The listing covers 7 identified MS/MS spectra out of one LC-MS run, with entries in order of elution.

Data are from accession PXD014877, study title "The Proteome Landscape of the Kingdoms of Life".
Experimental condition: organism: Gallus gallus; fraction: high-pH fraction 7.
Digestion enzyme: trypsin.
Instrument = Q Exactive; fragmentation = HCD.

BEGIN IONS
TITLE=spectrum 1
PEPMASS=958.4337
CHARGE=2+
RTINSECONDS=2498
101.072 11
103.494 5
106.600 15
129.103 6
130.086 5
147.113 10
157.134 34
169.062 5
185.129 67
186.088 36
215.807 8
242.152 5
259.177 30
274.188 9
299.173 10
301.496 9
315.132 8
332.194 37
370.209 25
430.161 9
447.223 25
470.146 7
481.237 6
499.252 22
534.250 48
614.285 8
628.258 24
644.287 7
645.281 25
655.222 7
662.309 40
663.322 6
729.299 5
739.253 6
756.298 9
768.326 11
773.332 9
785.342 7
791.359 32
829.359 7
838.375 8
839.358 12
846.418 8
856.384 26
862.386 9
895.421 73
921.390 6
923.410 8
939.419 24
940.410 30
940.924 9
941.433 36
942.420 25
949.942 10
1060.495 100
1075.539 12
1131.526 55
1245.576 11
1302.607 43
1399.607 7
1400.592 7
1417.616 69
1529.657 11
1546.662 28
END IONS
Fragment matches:
imm(Q)	101.072
y1-H2O+	129.103
y1-NH3+	130.086
y1+	147.113
a2+	157.134
b2+	185.129
internal GQ	186.088
b3+	242.152
internal LGQ	299.173
internal GQE	315.132
y3+	332.194
b4+	370.209
internal GQED	430.161
y4+	447.223
b5-H2O+	481.237
b5+	499.252
y5+	534.250
b6+	614.285
internal PAEQSD	628.258
y6-H2O+	644.287
y6-NH3+	645.281
y6+	662.309
b8-NH3+	768.326
y7-H2O+	773.332
b8+	785.342
y7+	791.359
y16-NH3++	829.359
b9-H2O+	838.375
b9-NH3+	839.358
b9+	856.384
y8+	862.386
b10-H2O+	939.419
b10-NH3+	940.410
y9-H2O+	941.433
y9-NH3+	942.420
y10+	1060.495
y11+	1131.526
y12+	1245.576
y13+	1302.607
y14-H2O+	1399.607
y14-NH3+	1400.592
y14+	1417.616
y15-NH3+	1529.657
y15+	1546.662
Assignment: ALGQEDGNATPAEQSDGQK (0.99)
Theoretical neutral mass: 1914.8555 Da | Intensity explained: 81% | Precursor neutral mass: 1914.853 Da

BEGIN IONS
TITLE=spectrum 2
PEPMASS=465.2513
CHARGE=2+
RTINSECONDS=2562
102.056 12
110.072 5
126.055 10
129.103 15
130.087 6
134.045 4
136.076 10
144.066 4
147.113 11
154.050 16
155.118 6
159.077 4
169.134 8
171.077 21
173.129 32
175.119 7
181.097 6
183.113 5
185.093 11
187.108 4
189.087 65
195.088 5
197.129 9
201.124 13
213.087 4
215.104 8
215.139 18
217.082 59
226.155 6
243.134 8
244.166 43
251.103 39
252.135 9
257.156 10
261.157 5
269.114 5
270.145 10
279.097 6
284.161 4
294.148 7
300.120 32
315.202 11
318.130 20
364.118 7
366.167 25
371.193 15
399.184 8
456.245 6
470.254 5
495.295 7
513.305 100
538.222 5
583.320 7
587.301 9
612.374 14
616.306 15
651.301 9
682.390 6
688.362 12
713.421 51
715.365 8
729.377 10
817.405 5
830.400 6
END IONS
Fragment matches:
imm(E)	102.056
y1-H2O+	129.103
y1-NH3+	130.087
y1+	147.113
internal VP-CO	169.134
internal TV-CO	173.129
internal TV-H2O	183.113
a2+	189.087
internal VP	197.129
internal TV	201.124
b2+	217.082
y2-H2O+	226.155
y2+	244.166
internal PTA-H2O	252.135
y5++	257.156
internal PTA	270.145
b3-H2O+	300.120
y3+	315.202
b3+	318.130
b4-H2O+	399.184
parent-H2O++	456.245
y5-H2O+	495.295
y5+	513.305
y6+	612.374
y7+	713.421
Assignment: SETVPTAPK (0.99)
Theoretical neutral mass: 928.4866 Da | Intensity explained: 61% | Precursor neutral mass: 928.488 Da

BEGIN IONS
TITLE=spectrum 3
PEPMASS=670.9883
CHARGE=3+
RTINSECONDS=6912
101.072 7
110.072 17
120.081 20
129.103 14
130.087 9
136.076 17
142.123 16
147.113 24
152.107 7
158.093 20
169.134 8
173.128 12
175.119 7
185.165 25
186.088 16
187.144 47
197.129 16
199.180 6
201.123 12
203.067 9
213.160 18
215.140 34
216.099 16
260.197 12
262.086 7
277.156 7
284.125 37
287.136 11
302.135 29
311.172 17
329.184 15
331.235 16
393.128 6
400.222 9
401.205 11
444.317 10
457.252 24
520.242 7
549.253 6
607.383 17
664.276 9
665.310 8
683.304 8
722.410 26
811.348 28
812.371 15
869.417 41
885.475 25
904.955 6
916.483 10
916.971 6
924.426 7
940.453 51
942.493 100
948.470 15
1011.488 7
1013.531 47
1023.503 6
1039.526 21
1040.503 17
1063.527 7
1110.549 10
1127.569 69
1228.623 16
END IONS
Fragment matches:
imm(Q)	101.072
imm(F)	120.081
y1-H2O+	129.103
y1-NH3+	130.087
y1+	147.113
a2+	185.165
b2+	213.160
y5+	549.253
y6+	664.276
parent-NH3+++	665.310
y7+	811.348
b8-NH3+	869.417
y8+	924.426
Assignment: VLNNM[Oxidation]QIGNSLFDEEGSK (0.90)
Theoretical neutral mass: 2009.9364 Da | Intensity explained: 18% | Precursor neutral mass: 2009.943 Da
Probably co-isolated: LTNAGYDYLALK (2+), giving b2+ 215.140, y2+ 260.197, b3+ 329.184, y3+ 331.235, b4+ 400.222, y4+ 444.317, y5+ 607.383, y6+ 722.410, y7+ 885.475, y8+ 942.493, y9+ 1013.531, y10+ 1127.569, y11+ 1228.623

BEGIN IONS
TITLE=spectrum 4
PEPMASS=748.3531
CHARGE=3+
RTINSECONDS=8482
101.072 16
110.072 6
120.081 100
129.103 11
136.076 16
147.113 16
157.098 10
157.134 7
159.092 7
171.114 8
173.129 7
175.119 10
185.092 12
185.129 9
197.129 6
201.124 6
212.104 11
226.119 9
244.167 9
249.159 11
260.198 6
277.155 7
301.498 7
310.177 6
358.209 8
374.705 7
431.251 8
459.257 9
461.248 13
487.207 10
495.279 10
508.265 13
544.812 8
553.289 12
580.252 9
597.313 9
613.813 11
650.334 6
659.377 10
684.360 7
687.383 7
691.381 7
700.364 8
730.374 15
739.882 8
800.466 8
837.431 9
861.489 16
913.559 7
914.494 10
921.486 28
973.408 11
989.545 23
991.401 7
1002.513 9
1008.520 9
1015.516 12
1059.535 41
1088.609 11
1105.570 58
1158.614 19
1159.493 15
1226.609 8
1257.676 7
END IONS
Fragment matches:
imm(Q)	101.072
imm(F)	120.081
y1-H2O+	129.103
imm(Y)	136.076
y1+	147.113
a2+	157.134
imm(W)	159.092
b2+	185.129
y2+	310.177
y7++	461.248
y9++	553.289
y7+	921.486
b9-H2O+	973.408
y8+	1008.520
y9+	1105.570
Assignment: IAQC[Carbamidomethyl]TSENSFPSPNITWYK (0.90)
Theoretical neutral mass: 2242.0365 Da | Intensity explained: 39% | Precursor neutral mass: 2242.037 Da

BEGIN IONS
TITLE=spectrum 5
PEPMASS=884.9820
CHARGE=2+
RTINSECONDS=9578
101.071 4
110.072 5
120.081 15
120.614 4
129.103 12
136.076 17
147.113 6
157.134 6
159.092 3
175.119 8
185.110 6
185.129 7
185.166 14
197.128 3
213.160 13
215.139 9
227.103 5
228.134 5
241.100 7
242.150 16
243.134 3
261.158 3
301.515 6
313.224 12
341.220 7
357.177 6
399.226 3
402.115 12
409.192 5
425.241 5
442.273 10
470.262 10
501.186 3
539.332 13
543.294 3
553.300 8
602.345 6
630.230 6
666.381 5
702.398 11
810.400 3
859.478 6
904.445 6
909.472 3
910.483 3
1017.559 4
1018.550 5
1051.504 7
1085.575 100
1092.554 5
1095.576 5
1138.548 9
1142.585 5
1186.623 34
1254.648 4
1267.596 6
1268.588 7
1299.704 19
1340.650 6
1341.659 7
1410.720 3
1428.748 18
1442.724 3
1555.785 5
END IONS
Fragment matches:
imm(Q)	101.071
a2+	157.134
imm(W)	159.092
y1+	175.119
b2+	185.129
internal LT-H2O	197.128
internal LT	215.139
internal PE	227.103
internal AGV	228.134
b3+	242.150
internal EL	243.134
a4+	313.224
b4+	341.220
internal AGVE	357.177
internal GVEL	399.226
b5+	470.262
y9++	543.294
y4+	602.345
b7-H2O+	666.381
y7+	859.478
b9+	910.483
y9+	1085.575
y10+	1186.623
y11+	1299.704
y12+	1428.748
Assignment: LAGVELTPEGTVWLQR (0.99)
Theoretical neutral mass: 1767.9519 Da | Intensity explained: 52% | Precursor neutral mass: 1767.949 Da

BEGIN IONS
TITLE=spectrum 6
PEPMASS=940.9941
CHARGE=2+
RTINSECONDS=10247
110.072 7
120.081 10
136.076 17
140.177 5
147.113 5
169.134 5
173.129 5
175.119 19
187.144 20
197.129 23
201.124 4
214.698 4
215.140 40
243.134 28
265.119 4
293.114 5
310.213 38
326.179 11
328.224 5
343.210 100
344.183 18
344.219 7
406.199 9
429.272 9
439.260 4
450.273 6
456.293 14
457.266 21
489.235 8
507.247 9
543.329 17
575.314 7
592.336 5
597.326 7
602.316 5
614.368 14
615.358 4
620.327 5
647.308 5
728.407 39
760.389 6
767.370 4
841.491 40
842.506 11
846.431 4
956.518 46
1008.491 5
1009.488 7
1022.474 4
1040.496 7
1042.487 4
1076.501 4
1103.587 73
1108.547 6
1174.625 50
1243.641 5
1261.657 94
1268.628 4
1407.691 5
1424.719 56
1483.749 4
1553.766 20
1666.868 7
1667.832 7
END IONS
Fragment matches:
imm(F)	120.081
imm(Y)	136.076
internal SI-CO	173.129
y1+	175.119
a2+	187.144
b2-H2O+	197.129
internal SI	201.124
b2+	215.140
internal LE	243.134
internal EY-CO	265.119
internal EY	293.114
b3-H2O+	310.213
b3+	328.224
y3+	343.210
internal TLE	344.183
internal LEY	406.199
a4+	429.272
b4-H2O+	439.260
y4+	456.293
b4+	457.266
internal TLEY	507.247
y5+	543.329
a5+	592.336
b5-H2O+	602.316
y6+	614.368
b5+	620.327
y7+	728.407
b7-H2O+	760.389
y8+	841.491
y9+	956.518
b9+	1040.496
y10+	1103.587
y11+	1174.625
y12-H2O+	1243.641
y12+	1261.657
b13-H2O+	1407.691
y13+	1424.719
y14+	1553.766
Assignment: LTLEYSAFDINASIPAR (0.99)
Theoretical neutral mass: 1879.9680 Da | Intensity explained: 85% | Precursor neutral mass: 1879.974 Da

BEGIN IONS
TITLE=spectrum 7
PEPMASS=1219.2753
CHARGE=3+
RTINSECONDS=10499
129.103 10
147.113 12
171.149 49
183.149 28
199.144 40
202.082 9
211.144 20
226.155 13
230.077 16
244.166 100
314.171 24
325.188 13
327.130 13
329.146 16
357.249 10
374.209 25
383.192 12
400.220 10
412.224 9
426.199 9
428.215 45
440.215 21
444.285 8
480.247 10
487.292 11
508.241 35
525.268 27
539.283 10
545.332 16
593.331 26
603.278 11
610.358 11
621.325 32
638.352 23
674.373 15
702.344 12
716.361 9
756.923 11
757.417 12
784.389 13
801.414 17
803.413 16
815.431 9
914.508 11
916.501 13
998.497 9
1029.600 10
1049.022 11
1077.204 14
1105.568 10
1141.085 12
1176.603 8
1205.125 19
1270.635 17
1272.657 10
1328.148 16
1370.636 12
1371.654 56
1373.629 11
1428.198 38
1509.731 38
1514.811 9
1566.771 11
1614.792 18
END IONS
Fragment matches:
y1-H2O+	129.103
y1+	147.113
a2+	171.149
internal PI-CO	183.149
b2+	199.144
internal DN-CO	202.082
internal PI	211.144
y2-H2O+	226.155
internal DN	230.077
y2+	244.166
b3+	314.171
internal NPI	325.188
internal DNP	327.130
internal VDN	329.146
y3+	357.249
internal PIY	374.209
a4+	400.220
internal VDNP	426.199
b4+	428.215
internal DNPI	440.215
y4+	444.285
internal PIYL	487.292
b5-NH3+	508.241
b5+	525.268
y5+	545.332
a6+	610.358
b6-NH3+	621.325
b6+	638.352
y6+	674.373
b7-NH3+	784.389
b7+	801.414
y7+	803.413
b8+	914.508
y8+	916.501
y18++	998.497
y19++	1049.022
y20++	1105.568
y21++	1141.085
y22++	1176.603
y23++	1205.125
y24++	1270.635
y11+	1272.657
y25++	1328.148
y26++	1371.654
y27++	1428.198
y28++	1509.731
y13+	1514.811
y30++	1614.792
Assignment: VVDNPIYLSDMGAALTGAESHELQDILEETSIPK (0.99)
Theoretical neutral mass: 3654.7975 Da | Intensity explained: 84% | Precursor neutral mass: 3654.804 Da